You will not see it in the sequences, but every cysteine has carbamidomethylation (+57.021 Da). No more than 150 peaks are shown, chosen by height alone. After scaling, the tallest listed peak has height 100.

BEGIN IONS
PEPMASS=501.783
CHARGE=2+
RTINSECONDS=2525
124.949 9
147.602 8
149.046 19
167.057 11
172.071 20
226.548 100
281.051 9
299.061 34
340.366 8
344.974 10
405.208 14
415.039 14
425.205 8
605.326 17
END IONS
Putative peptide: GNLLSISNGK (90%)
Molecular formula: C42H75N13O15
Calculated monoisotopic mass: 1001.5506 Da
Explained intensity: 18%
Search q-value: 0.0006
Protein: PQQ-like domain-containing protein (SAMN02745226_00629, A0A1M7S847)
Protein's organism: Fervidobacterium gondwanense
Residues the ladder does not order: G1-N2, S5-I6, S7-K10
Ions assigned: b2 at 172.07 | y4 at 405.21 | y6 at 605.33

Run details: The biological material was derived from Fervidobacterium gondwanense DSM 13020. The study asks which enzymes thermophilic Fervidobacterium strains use to degrade feather keratin, comparing cells grown on chicken feather or glucose as sole carbon source. This dataset covers the non-keratinolytic strain F. gondwanense DSM 13020, used as a negative control, with both cellular proteome and exoproteome analysed by label-free shotgun proteomics. Recorded for this sample: strain: DSM 13020; genome: CP126501. Peptides were produced with trypsin as the protease. Instrument | Orbitrap Exploris 480.